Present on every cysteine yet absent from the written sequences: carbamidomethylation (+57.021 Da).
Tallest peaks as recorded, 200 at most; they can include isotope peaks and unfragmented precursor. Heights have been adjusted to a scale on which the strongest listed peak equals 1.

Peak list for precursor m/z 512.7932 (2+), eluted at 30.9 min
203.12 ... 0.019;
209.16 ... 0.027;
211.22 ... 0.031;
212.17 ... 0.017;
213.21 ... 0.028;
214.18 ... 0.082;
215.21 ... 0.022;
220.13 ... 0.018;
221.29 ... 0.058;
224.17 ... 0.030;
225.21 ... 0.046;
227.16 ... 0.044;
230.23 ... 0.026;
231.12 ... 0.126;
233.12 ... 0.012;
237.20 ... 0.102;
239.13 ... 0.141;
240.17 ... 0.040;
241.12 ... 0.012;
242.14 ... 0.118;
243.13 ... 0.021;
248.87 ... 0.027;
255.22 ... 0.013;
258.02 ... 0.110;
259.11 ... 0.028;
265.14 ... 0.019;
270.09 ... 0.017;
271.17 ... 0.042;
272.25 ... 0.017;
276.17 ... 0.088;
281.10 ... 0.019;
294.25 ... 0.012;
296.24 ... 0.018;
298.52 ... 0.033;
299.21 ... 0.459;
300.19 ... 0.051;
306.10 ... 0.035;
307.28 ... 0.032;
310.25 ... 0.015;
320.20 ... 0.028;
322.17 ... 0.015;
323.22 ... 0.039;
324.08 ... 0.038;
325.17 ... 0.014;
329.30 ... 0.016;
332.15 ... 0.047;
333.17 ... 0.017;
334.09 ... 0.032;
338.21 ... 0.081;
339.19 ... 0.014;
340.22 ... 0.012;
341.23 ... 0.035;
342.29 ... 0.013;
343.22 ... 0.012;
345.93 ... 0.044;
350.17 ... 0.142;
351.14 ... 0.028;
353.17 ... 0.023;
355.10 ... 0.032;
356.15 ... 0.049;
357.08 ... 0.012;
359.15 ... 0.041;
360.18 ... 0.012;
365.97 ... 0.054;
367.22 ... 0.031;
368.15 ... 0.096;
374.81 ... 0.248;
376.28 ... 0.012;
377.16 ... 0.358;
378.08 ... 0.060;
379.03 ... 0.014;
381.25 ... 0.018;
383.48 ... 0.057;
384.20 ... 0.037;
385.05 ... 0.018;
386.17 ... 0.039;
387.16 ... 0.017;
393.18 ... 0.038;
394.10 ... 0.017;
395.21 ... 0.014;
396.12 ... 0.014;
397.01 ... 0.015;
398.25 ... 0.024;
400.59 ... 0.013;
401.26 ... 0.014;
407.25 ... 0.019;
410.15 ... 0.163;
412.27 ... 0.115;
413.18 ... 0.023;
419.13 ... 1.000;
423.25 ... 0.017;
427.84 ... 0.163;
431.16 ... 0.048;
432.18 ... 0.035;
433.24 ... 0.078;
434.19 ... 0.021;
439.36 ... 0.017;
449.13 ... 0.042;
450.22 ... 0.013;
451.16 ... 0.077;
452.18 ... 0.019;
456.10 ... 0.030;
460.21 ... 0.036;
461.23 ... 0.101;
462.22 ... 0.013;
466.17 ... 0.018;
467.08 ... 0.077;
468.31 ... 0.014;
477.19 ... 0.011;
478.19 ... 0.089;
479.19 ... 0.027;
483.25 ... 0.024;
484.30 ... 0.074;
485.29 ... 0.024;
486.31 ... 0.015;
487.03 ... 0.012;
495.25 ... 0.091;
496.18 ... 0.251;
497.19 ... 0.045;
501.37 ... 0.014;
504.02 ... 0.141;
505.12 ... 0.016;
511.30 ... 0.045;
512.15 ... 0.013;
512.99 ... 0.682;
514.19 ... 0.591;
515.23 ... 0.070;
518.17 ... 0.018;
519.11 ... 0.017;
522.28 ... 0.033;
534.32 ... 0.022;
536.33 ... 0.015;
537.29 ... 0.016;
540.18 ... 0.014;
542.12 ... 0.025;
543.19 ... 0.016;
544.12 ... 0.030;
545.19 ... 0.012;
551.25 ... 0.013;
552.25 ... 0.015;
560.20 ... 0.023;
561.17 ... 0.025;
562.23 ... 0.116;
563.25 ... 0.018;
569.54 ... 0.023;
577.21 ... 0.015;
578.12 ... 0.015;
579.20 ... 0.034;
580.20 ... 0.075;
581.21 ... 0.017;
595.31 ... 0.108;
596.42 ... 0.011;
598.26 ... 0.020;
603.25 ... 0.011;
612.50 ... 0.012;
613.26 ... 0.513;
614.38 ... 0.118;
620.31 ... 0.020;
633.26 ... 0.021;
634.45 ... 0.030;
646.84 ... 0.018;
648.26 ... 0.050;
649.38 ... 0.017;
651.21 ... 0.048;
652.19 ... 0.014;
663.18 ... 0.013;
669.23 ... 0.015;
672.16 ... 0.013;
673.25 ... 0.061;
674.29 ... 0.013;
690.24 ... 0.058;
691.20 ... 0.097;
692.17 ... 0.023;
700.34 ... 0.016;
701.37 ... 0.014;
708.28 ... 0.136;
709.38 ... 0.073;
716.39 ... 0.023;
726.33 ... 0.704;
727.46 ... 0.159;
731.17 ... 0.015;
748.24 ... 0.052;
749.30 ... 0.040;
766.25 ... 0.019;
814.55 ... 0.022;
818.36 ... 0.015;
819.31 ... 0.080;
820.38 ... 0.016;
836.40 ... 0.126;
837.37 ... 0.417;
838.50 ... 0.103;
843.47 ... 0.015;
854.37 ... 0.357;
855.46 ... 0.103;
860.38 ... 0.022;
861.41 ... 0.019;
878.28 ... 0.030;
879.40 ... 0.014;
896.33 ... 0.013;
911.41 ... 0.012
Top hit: GLQLVHTEK
Confidence in the match: 0.99
Alternative assignments: none
Modified residues: none | Elemental formula: C45H77N13O14 | Theoretical neutral mass: 1023.5713 Da | Precursor error: +0.5 ppm | Organism: Bacillus subtilis | Observed mass: 1023.572 Da
Explained peaks:
m/z 276.17: y_2
m/z 377.16: y_3
m/z 613.26: y_5
m/z 726.33: y_6
m/z 854.37: y_7
m/z 427.84: y_7++
m/z 299.21: b_3
m/z 412.27: b_4
m/z 648.26: b_6
m/z 359.15: y_3-H2O
m/z 496.18: y_4-H2O
m/z 836.40: y_7-H2O
m/z 837.37: y_7-NH3
m/z 860.38: b_8-H2O
m/z 271.17: a_3
m/z 258.02: y_2-H2O or y_4++
m/z 504.02: prec-H2O++
m/z 360.18: y_3-H2O M+1
m/z 378.08: y_3 M+1
m/z 413.18: b_4 M+1
m/z 614.38: y_5 M+1
m/z 649.38: b_6 M+1
m/z 727.46: y_6 M+1
m/z 838.50: y_7-NH3 M+1
m/z 855.46: y_7 M+1

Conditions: The sample was obtained from Bacillus subtilis subsp. subtilis NCIB 3610 = ATCC 6051 = DSM 10. Experimental condition: strain: NCIB 3610; material: pellicle biofilm cells; time: 32 h. Cleaved with trypsin. Fragmentation method: HCD. Fragment tolerance: 0.5 m/z.